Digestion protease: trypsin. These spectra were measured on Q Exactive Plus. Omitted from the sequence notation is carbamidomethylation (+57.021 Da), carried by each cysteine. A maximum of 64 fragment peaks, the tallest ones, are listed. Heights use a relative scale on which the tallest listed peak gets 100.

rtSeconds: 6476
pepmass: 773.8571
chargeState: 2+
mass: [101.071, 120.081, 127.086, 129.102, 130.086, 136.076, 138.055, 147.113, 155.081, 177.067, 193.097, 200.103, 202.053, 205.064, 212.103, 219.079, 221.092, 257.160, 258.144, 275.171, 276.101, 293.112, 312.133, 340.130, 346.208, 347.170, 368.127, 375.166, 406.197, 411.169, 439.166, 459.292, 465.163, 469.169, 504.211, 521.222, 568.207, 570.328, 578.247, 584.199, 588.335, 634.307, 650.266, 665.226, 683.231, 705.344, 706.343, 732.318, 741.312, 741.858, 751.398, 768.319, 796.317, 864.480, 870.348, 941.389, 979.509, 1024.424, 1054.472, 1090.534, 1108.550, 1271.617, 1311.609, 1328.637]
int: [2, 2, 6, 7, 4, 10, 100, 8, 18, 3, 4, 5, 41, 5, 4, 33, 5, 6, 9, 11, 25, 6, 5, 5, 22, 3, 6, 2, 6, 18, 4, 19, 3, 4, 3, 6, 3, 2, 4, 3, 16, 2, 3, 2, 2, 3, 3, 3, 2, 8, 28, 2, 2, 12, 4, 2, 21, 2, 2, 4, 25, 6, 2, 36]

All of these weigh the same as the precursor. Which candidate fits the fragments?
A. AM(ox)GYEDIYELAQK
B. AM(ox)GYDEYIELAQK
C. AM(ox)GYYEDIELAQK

Answer: A
Totals of matched b and y ions: 17 for A, 13 for B and 11 for C.

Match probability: 99%
Fragment annotation: imm. Q (101.071), y1-H2O (129.102), y1-NH3 (130.086), imm. Y (136.076), y1 (147.113), b2-CH4SO (155.081), int(GY-CO) (193.097), int(AQ) (200.103), int(M(ox)G) (205.064), b3-CH4SO (212.103), b2 (219.079), int(GY) (221.092), y2-H2O (257.160), y2-NH3 (258.144), y2 (275.171), b3 (276.101), int(YE) (293.112), y3 (346.208), int(M(ox)GY) (368.127), b4-CH4SO (375.166), int(IYE) (406.197), a4 (411.169), b4 (439.166), y4 (459.292), int(GYED) (465.163), b5-CH4SO (504.211), int(YEDI) (521.222), b5 (568.207), y5-H2O (570.328), y5 (588.335), b6-H2O (665.226), b6 (683.231), b7-CH4SO (732.318), p-CH4SO^2 (741.858), y6 (751.398), a7 (768.319), b7 (796.317), y7 (864.480), y8 (979.509), b9-CH4SO (1024.424), y9-H2O (1090.534), y9 (1108.550), y10 (1271.617), y11-NH3 (1311.609), y11 (1328.637)